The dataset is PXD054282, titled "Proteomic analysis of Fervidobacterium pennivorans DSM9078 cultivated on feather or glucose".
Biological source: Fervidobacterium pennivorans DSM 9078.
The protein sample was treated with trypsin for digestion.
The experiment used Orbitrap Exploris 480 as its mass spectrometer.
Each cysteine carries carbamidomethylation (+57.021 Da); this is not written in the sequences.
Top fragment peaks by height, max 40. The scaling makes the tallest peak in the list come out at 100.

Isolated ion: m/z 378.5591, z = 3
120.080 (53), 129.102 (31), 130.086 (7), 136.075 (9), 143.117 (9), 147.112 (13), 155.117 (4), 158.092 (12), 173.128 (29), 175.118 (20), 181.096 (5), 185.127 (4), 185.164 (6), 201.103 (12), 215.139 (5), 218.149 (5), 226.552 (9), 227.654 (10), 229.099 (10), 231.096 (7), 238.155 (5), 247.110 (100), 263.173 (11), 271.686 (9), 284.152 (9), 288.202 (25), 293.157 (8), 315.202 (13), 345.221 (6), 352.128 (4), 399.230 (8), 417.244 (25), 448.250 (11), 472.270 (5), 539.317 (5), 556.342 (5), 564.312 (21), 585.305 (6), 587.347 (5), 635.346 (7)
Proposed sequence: KKELAFELR
Certainty: 0.99
PTMs: none
Elemental formula: C52H88N14O14
Precursor mass error: -4.4 ppm
Share of listed intensity explained: 37%
Organism: Fervidobacterium pennivorans
Measured neutral mass: 1132.655 Da
Order not shown by the fragments: E3-L4
Peak identities: 120.080: imm. F; 129.102: b2++; 288.202: y2; 417.244: y3; 564.312: y4; 175.118: y1; 158.092: y1-NH3; 399.230: y3-H2O; 635.346: y5